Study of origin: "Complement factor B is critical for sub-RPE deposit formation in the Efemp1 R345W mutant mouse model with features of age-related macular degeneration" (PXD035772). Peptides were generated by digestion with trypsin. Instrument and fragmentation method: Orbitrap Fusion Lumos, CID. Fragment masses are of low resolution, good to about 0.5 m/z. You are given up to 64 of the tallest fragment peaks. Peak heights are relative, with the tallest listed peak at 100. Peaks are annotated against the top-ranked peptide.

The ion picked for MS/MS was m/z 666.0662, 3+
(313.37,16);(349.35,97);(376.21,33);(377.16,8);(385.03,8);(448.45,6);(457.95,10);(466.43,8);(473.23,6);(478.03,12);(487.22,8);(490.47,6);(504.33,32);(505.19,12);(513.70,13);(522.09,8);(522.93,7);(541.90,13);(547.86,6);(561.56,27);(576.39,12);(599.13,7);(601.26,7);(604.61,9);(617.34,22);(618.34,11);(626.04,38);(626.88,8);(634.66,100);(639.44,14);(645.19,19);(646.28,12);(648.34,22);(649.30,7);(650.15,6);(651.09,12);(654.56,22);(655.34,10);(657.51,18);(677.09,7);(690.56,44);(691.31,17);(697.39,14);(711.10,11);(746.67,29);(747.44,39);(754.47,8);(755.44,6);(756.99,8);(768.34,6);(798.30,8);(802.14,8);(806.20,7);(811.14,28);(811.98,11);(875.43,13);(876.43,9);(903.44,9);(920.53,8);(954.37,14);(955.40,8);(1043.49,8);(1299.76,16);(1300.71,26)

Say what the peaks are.
y1 (376.21) | y2 (504.33) | y3 (617.34) | y5 (875.43) | y9 (1299.76) | y12^2 (806.20) | b4 (697.39) | b4^2 (349.35) | b6^2 (448.45) | b8^2 (561.56) | b9^2 (626.04) | b10^2 (690.56) | b12^2 (811.14) | y2-NH3 (487.22) | y1 isotope (377.16) | y2 isotope (505.19) | y3 isotope (618.34) | y5 isotope (876.43)

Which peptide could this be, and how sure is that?
1. (tmt)-RPVDPTLLEELQK(tmt) | 99%

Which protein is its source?
WD repeat-containing protein 81 (Wdr81, Q5ND34), residues 1459 to 1471.

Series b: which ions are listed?
b4, b6, b8, b9, b10 and b12.

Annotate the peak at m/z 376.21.
The ion at m/z 376.21 is y1, corresponding to the last residue (K), charge 1+.